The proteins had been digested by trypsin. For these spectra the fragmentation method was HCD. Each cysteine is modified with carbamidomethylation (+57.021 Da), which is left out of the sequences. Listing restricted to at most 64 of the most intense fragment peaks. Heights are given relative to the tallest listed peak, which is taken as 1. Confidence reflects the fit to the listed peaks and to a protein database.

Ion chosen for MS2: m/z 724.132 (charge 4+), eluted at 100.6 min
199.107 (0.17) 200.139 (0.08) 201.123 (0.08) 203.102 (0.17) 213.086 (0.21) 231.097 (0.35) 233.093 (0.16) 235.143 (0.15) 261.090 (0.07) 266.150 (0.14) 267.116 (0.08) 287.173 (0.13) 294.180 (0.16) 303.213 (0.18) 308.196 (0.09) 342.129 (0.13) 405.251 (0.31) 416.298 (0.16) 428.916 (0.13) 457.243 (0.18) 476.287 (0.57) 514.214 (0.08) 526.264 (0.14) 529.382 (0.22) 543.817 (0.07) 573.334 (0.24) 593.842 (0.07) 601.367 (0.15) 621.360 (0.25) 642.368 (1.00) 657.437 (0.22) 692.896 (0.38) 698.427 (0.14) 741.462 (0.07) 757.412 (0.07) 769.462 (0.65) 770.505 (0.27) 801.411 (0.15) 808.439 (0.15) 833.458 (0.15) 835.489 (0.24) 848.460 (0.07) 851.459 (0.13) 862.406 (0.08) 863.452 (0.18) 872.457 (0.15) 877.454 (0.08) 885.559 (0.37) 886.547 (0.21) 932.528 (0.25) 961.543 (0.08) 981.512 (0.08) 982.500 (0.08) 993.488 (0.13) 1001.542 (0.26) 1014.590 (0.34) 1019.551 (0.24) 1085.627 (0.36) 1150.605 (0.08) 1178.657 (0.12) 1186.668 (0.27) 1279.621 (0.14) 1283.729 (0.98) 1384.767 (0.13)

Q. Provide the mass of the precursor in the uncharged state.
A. 2892.499 Da, calculated as (m/z − 1.00728) × 4.

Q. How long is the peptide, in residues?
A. The peptide has 26 residues.

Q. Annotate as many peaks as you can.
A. 303.213 -> y2 +KR, 416.298 -> y3 +L, 529.382 -> y4 +L, 657.437 -> y5 +Q, 885.559 -> y7 +DI, 1014.590 -> y8 +E, 1085.627 -> y9 +A, 1186.668 -> y10 +T, 593.842 -> y10^2+, 1283.729 -> y11 +P, 642.368 -> y11^2+, 1384.767 -> y12 +T, 692.896 -> y12^2+, 757.412 -> y13^2+ +E, 872.457 -> y15^2+ +ET, 266.150 -> b3 +APP, 476.287 -> b5 +PL, 573.334 -> b6 +P, 769.462 -> b8 +PV, 932.528 -> b9 +Y, 1019.551 -> b10 +S, 1150.605 -> b11 +M, 1279.621 -> b12 +E, 200.139 -> y3-NH3^2+, 863.452 -> y15-H2O^2+, 1001.542 -> b10-H2O, 741.462 -> a8, 199.107 -> TP internal, 203.102 -> ET-CO internal, 213.086 -> ET-H2O internal, 231.097 -> ET internal, 261.090 -> ME internal, 294.180 -> PPV internal, 308.196 -> PPL internal, 405.251 -> PPPL internal, 457.243 -> PPVY internal, 514.214 -> PTAED internal, 601.367 -> PPLPPV internal

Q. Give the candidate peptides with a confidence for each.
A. APPPLPPVYSMETETPTAEDIQLLKR, 0.95

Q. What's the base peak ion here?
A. The annotation at m/z 642.368 is y11^2+, which stands for the last 11 residues (PTAEDIQLLKR), charge 2+.

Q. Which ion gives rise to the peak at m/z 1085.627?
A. The peak at m/z 1085.627 is the ion y9, which here means the last 9 residues (AEDIQLLKR), charge 1+.

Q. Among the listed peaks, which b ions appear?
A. b3, b5, b6, b8, b9, b10, b11 and b12.

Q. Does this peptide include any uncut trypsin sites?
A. No cut occurred after K25, so the count is 1.